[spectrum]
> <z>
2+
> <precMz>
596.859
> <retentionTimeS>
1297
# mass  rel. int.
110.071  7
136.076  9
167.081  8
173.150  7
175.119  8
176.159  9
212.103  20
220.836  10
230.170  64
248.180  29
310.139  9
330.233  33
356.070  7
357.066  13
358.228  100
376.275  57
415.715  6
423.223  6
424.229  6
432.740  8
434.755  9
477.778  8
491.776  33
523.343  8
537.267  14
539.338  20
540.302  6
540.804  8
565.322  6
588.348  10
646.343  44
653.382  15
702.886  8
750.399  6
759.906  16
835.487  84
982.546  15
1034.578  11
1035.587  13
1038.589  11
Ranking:
1. (tmt)-QPGSAFK(tmt)	80%
Assignments:
376.275,y1
523.343,y2
835.487,y6
358.228,b1
330.233,a1
588.348,precursor-17^2
230.170,whole tag

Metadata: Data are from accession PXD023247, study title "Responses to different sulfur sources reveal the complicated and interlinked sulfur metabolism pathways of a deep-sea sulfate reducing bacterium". Sample origin: Oceanidesulfovibrio marinus. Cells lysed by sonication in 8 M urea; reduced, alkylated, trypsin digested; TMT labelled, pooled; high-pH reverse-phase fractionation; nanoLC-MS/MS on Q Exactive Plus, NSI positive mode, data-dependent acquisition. Sample conditions: run type: fraction series; strain: CS1; material: cells. Digested with trypsin. Mass spectrometer: Q Exactive Plus. Fragmentation method: HCD.